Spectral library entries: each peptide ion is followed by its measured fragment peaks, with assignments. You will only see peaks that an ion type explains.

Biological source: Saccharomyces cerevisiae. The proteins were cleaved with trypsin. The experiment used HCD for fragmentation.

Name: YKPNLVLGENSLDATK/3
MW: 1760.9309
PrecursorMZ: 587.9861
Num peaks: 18
102.056 40 Imm-E
129.102 100 y1-H2O
130.087 16 y1-NH3
136.076 71 Imm-Y
147.114 35 y1
248.162 26 y2
292.167 16 b2
319.200 16 y3
325.188 35 PNL internal
434.225 18 y4
547.312 22 y5
616.349 33 b5
634.342 28 y6
715.405 37 b6
748.386 32 y7
811.477 19 b7-NH3
934.458 46 y9
1047.544 45 y10
Match confidence: 99%

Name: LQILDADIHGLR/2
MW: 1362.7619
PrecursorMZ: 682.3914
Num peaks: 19
101.072 5 Imm-Q
110.072 10 Imm-H
175.120 17 y1
201.124 8 LD-CO internal
214.155 11 a2
225.125 18 b2-NH3
229.120 5 LD internal
242.151 100 b2
345.225 11 y3
355.236 16 b3
482.284 13 y4
505.279 5 y9++
595.369 29 y5
616.845 7 y11-H2O++
710.399 12 y6
781.435 36 y7
896.463 54 y8
1009.547 68 y9
1122.632 67 y10
Match confidence: 99%